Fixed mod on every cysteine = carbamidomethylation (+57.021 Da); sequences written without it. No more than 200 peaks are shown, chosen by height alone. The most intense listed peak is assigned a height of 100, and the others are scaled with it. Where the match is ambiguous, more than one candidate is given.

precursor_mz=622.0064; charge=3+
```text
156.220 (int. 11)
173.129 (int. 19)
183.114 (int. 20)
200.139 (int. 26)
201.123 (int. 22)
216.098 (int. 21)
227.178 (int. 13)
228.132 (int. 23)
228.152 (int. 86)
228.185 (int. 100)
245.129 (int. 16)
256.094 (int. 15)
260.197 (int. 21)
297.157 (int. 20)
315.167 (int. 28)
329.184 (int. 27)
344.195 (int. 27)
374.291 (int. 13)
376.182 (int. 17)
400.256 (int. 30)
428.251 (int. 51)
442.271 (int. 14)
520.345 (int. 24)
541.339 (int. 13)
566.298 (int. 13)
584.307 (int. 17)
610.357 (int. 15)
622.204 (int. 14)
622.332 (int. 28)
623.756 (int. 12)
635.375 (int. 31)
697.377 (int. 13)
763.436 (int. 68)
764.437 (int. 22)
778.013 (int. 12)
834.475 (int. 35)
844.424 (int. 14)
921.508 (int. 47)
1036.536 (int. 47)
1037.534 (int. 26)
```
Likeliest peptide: VTNILSSLDSAQDFLIK, confident
Mods: none; Formula: C83H138N20O28; Monoisotopic mass: 1862.9989 Da; Mass error: -0.8 ppm; Share of listed intensity explained: 57%; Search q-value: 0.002; Source protein: Prominin 1 (PROM1, A0A9L0TQC0); Position in protein: 711-727; Organism: Equus caballus; Neutral mass: 1862.997 Da; Order taken from the database: V1-T2, S6-L8, F14-L15, I16-K17
Annotated peaks:
| m/z | ion |
|---|---|
| 173.129 | a2 |
| 183.114 | b2-H2O |
| 201.123 | b2 |
| 216.098 | TN internal |
| 227.178 | IL internal |
| 260.197 | y2 |
| 297.157 | b3-H2O |
| 315.167 | b3 |
| 329.184 | TNI internal |
| 400.256 | a4 |
| 428.251 | b4 |
| 520.345 | y4 |
| 541.339 | b5 |
| 566.298 | y10-H2O++ |
| 610.357 | b6-H2O |
| 635.375 | y5 |
| 763.436 | y6 |
| 764.437 | y6 13C |
| 834.475 | y7 |
| 921.508 | y8 |
| 1036.536 | y9 |
| 1037.534 | y9 13C |

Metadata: The biological source of the sample is Equus caballus. Conditions of this sample: material: seminal plasma. Protein cleavage by trypsin. Acquisition details: instrument Q Exactive HF, fragmentation HCD.